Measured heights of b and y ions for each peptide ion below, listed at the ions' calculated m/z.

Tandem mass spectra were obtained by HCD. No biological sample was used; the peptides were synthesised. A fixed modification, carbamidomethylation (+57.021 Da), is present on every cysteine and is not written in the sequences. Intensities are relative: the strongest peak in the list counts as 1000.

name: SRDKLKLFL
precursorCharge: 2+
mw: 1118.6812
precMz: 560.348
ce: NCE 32
peakList:
  132.102: 59  # y1
  244.135: 53  # b4++
  244.140: 53  # b2
  279.170: 424  # y2
  359.167: 83  # b3
  364.724: 336  # b6++
  421.266: 676  # b7++
  487.262: 71  # b4
  494.801: 1000  # b8++
  520.349: 28  # y4
  600.346: 168  # b5
  728.441: 516  # b6
  841.525: 337  # b7
  988.594: 25  # b8

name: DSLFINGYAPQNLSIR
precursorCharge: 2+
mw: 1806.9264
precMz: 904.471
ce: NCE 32
peakList:
  175.119: 258  # y1
  316.150: 521  # b3
  375.235: 113  # y3
  463.219: 267  # b4
  827.473: 755  # y7
  898.510: 495  # y8
  1061.574: 226  # y9
  1118.595: 367  # y10
  1232.638: 1000  # y11
  1345.722: 396  # y12

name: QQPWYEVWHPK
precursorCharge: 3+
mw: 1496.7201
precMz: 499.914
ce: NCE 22
peakList:
  147.113: 4  # y1
  244.166: 109  # y2
  257.124: 96  # b2
  333.690: 84  # y5++
  354.177: 3  # b3
  381.224: 57  # y3
  398.211: 47  # y6++
  479.743: 74  # y7++
  540.257: 53  # b4
  567.304: 272  # y4
  572.782: 43  # y8++
  621.309: 1000  # y9++
  627.788: 17  # b9++
  666.372: 223  # y5
  676.315: 17  # b10++
  703.320: 77  # b5
  795.415: 139  # y6
  832.362: 99  # b6
  931.431: 16  # b7
  958.478: 61  # y7
  1144.557: 3  # y8